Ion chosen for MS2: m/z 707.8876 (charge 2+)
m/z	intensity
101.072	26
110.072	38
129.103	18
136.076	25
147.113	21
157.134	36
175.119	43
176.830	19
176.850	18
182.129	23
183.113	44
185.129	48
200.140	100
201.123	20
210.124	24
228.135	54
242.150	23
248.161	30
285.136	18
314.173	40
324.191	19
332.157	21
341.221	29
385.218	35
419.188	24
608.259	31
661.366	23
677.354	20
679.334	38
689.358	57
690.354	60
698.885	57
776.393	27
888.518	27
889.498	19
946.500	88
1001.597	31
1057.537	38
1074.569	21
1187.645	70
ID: QVLQGLDYLHTK
Posterior probability: 0.99
Residues the ladder does not order: Q1-V2, G5-L6, Y8-L9
Fragment matches: 200.140 a2, 946.500 y8, 1187.645 y10, 698.885 p-H2O²⁺, 228.135 b2, 1057.537 y9-NH3, 110.072 imm(H), 385.218 y3, 248.161 y2, 341.221 b3, 776.393 y6, 101.072 a1, 136.076 imm(Y), 210.124 b2-H2O, 242.150 int LQ, 661.366 y5, 147.113 y1, 1074.569 y9, 324.191 b3-NH3, 129.103 y1-H2O

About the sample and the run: The sample: organism: Gallus gallus; fraction: high-pH fraction 7. Enzyme used for proteolysis: trypsin. MS/MS on Q Exactive, fragmentation by HCD.